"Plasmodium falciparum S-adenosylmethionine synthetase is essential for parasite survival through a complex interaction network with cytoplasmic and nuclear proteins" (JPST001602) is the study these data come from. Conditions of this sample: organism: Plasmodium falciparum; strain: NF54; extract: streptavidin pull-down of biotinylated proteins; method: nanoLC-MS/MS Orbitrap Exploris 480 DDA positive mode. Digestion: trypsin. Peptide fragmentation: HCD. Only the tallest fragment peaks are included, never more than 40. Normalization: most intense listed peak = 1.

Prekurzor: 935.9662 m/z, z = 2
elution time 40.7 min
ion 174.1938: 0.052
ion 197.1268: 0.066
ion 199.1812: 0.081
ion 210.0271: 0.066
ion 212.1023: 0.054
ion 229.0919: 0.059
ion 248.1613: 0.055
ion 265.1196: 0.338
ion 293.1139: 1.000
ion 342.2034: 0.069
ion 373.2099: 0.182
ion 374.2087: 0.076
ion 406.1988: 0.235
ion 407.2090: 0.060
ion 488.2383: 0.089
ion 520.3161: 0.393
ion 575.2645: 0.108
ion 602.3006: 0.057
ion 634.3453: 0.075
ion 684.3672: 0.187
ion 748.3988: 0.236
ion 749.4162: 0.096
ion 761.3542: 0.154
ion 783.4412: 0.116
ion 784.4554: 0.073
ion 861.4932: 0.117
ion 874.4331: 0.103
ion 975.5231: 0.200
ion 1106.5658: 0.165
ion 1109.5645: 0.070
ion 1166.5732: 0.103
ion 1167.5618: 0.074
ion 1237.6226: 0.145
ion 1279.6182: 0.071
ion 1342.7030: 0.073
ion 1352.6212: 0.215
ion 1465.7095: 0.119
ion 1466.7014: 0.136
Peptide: YEILDMMNINNPYIK
Certainty: probable, 90%
Alternatives: none
Elemental formula: C84H131N19O25S2
Precursor error: +9.3 ppm
Order taken from the database: Y1-E2, P12-K15
Fragment annotation: y4 at 520.3161; y5 at 634.3453; y6 at 748.3988; y7 at 861.4932; y8 at 975.5231; y9 at 1106.5658; y10 at 1237.6226; y11 at 1352.6212; y12 at 1465.7095; b2 at 293.1139; b3 at 406.1988; a2 at 265.1196; int(NP) at 212.1023; int(NN) at 229.0919; int(ILD) at 342.2034; int(PYI) at 374.2087; y12 13C at 1466.7014